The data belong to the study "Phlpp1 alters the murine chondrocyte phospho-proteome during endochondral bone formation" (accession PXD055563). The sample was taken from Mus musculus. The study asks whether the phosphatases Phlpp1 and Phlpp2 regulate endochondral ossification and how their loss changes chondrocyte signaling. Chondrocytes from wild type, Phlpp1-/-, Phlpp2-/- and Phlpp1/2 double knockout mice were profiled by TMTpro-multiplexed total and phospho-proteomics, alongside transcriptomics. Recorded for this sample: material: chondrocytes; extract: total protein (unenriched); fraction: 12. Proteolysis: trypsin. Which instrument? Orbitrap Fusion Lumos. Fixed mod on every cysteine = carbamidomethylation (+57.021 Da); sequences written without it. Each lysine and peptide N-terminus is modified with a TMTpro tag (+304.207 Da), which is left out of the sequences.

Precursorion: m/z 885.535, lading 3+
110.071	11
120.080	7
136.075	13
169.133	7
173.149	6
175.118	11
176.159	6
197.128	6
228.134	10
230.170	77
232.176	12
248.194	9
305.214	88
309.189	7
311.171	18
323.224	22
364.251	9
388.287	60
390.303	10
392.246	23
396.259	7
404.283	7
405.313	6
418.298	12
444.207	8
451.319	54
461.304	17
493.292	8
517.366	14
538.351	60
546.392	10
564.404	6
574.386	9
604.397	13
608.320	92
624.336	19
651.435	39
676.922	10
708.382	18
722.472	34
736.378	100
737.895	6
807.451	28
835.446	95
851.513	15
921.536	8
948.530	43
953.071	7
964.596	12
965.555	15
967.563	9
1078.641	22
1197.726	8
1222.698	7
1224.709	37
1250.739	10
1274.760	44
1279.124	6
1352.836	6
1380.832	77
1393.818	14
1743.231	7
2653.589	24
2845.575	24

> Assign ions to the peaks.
{"internal PV-28": 169.133, "internal PV": 197.128, "internal QV": 228.134, "cleaved tag": 305.214, "internal PVN": 311.171, "a_1": 364.251, "b_1": 392.246, "internal TDQV": 444.207, "y_1": 451.319, "b_2": 493.292, "y_2": 538.351, "internal IK": 546.392, "b_3": 608.320, "internal PVNLEA": 624.336, "y_3": 651.435, "a_4": 708.382, "y_4": 722.472, "b_4": 736.378, "a_5": 807.451, "b_5": 835.446, "y_5": 851.513, "b_6": 948.530, "y_6": 964.596, "y_7": 1078.641, "y_9": 1274.760, "a_7": 1352.836, "b_7": 1380.832}

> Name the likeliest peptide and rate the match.
STDQVIKPVNLEALSK (99%)

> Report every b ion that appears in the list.
b1, b2, b3, b4, b5, b6 and b7.